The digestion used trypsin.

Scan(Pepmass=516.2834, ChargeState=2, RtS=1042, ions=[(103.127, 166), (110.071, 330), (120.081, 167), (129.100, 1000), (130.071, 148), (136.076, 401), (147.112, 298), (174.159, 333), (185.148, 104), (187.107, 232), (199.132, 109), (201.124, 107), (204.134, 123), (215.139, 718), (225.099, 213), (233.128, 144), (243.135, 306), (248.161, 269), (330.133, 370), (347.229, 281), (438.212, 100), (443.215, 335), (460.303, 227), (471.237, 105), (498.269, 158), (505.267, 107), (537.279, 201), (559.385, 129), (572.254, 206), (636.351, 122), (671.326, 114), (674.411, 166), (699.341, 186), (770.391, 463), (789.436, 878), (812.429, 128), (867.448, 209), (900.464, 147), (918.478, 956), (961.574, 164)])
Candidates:
* IEDDVLVTK [secure, 99%]
Modified residues: none; Theoretical neutral mass: 1030.5546 Da; Precursor neutral mass: 1030.552 Da; Residues the ladder does not order: none
Annotated peaks:
- y1, 147.112
- internal VT, 201.124
- a2, 215.139
- b2, 243.135
- y2, 248.161
- internal DDV, 330.133
- y3, 347.229
- internal DDVL, 443.215
- y5, 559.385
- b5, 572.254
- y6, 674.411
- y7, 789.436
- b8-H2O, 867.448
- y8-H2O, 900.464
- y8, 918.478
Looks chimeric with: SHVNVVVIGHVDSGK (3+), giving y2 204.134, b2 225.099, b4 438.212, b5 537.279, b6 636.351, y7 699.341, y8 812.429